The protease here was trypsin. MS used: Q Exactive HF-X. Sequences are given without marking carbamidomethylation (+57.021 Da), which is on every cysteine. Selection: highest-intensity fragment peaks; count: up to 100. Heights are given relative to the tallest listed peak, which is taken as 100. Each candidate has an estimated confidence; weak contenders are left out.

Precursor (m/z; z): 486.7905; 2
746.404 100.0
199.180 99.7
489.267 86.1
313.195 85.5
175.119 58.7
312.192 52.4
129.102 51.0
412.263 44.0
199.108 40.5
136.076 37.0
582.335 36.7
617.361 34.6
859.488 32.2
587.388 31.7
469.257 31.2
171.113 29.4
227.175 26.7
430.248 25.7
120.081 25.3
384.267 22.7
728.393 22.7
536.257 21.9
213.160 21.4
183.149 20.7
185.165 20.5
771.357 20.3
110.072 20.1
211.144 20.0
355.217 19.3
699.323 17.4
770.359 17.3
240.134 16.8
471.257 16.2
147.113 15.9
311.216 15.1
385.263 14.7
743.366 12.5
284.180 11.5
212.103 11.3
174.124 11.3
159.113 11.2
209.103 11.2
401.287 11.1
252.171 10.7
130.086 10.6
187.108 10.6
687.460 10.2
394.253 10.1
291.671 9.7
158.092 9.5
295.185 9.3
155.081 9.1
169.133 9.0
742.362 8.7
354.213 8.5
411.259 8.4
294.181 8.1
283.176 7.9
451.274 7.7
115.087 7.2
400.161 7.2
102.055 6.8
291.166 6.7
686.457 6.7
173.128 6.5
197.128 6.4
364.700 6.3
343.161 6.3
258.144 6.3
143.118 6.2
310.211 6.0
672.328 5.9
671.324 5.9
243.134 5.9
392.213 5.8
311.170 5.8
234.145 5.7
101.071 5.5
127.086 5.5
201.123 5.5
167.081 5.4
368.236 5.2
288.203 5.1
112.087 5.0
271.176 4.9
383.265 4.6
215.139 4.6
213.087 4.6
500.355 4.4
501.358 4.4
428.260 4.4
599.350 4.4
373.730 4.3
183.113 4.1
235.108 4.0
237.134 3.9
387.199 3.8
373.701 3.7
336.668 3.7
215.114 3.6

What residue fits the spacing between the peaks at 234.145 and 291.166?
A gap of 57.021 fits glycine (G), residue mass 57.021.

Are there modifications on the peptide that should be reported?
Negative.

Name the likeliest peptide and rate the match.
IIEKPTGSK 99%

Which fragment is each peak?
147.113 -> y1 | 234.145 -> y2 | 291.166 -> y3 | 392.213 -> y4 | 489.267 -> y5 | 617.361 -> y6 | 746.404 -> y7 | 859.488 -> y8 | 430.248 -> y8++ | 227.175 -> b2 | 129.102 -> y1-H2O | 130.086 -> y1-NH3 | 471.257 -> y5-H2O | 599.350 -> y6-H2O | 728.393 -> y7-H2O | 364.700 -> y7-H2O++ | 199.180 -> a2 | 343.161 -> internal PTGS | 102.055 -> E immonium

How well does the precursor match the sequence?
Against the calculated m/z of 486.7898, the error is +1.3 ppm.